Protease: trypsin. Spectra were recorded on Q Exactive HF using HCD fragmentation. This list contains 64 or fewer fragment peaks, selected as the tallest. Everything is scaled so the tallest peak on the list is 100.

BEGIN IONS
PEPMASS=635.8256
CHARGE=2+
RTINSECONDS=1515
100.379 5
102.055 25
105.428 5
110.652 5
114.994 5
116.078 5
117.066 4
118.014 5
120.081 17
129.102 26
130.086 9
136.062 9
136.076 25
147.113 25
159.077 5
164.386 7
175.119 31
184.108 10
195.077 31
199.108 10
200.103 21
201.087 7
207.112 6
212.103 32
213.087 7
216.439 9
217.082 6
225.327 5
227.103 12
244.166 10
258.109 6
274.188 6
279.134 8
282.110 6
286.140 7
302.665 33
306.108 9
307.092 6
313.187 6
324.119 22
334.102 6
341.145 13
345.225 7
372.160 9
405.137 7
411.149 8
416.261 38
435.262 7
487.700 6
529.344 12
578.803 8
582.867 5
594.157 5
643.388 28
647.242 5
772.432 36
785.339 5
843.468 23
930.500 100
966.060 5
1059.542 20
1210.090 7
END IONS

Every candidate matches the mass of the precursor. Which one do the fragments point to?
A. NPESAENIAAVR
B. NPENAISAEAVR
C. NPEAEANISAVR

The answer is A, NPESAENIAAVR. b and y ions matched: 13 for A, 8 for B and 8 for C.

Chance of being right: 0.99
Peak labels: 102.055 is imm E; 159.077 is int(SA); 175.119 is y1; 184.108 is a2; 195.077 is b2-17; 199.108 is int(PE-28); 201.087 is int(AE); 212.103 is b2; 217.082 is int(ES); 227.103 is int(PE); 274.188 is y2; 324.119 is b3-17; 341.145 is b3; 345.225 is y3; 411.149 is b4-17; 416.261 is y4; 529.344 is y5; 578.803 is y11(2+); 643.388 is y6; 772.432 is y7; 843.468 is y8; 930.500 is y9; 1059.542 is y10